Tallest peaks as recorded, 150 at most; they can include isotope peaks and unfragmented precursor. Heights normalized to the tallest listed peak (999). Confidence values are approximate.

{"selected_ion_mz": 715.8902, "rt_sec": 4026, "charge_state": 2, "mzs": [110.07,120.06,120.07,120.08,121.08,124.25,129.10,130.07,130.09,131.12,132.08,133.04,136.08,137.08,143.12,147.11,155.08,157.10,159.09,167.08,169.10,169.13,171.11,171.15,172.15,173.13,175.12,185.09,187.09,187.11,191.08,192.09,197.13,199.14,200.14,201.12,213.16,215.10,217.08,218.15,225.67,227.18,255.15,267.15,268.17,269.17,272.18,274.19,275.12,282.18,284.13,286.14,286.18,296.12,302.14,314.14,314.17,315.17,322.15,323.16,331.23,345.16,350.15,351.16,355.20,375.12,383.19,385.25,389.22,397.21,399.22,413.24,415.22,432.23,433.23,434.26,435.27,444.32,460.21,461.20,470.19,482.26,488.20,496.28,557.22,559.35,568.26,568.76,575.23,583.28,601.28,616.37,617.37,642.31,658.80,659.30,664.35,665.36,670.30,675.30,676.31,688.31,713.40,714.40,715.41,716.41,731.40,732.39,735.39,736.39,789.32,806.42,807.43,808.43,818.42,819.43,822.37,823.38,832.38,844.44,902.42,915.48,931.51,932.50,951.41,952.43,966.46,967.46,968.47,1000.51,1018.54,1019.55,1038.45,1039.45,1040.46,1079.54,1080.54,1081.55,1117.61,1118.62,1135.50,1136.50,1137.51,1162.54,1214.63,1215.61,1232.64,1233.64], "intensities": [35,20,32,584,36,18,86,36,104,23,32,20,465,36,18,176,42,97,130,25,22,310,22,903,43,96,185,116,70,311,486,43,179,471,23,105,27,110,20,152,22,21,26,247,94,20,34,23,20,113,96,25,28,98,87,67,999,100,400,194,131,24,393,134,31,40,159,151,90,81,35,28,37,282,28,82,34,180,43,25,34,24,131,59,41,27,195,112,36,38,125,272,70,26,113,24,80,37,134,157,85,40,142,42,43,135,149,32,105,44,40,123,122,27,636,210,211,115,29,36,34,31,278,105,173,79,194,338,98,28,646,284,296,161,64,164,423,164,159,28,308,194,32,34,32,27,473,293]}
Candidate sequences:
  VVDVSISDGDLIAK [high]
Calculated mass: 1429.7664 Da
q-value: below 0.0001
From protein: Probable glucan 1,3-alpha-glucosidase (gluII, A0A3Q7G3K3)
Residues: 52-65
Taxon: Solanum lycopersicum
Fragment matches: 314.17 b3 | 171.15 a2 | 1018.54 y10 | 818.42 y8 | 1232.64 y12 | 199.14 b2 | 1233.64 y12 iso1 | 1019.55 y10 iso1 | 931.51 y9 | 616.37 y6 | 819.43 y8 iso1 | 444.32 y4 | 147.11 y1 | 1117.61 y11 | 218.15 y2 | 385.25 a4 | 731.40 y7 | 331.23 y3 | 201.12 y2-NH3 | 130.09 y1-NH3 | 315.17 b3 iso1 | 284.13 int(DVS-H2O) | 302.14 int(DVS) | 129.10 y1-H2O | 617.37 y6 iso1 | 172.15 a2 iso1 | 375.12 int(SDGD) | 415.22 int(DVSI) | 399.22 int(GDLI) | 1214.63 y12-H2O | 286.18 a3 | 1118.62 y11 iso1 | 413.24 b4 | 559.35 y5 | 1215.61 y12-NH3 | 482.26 b5-H2O
Another precursor seems to contribute: YWLC(cam)AATESSIK (2+), giving 350.15 b2 | 434.26 y4 | 664.35 y6 | 735.39 y7 | 806.42 y8 | 966.46 y9 | 1079.54 y10

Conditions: Sampled organism(s): Solanum lycopersicum. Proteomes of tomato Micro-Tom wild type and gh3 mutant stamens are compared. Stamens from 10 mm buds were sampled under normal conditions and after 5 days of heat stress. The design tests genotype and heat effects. The sample: strain: Micro-Tom; material: stamens from 10 mm floral buds. Protein digestion was performed with trypsin. Acquisition was done on Q Exactive.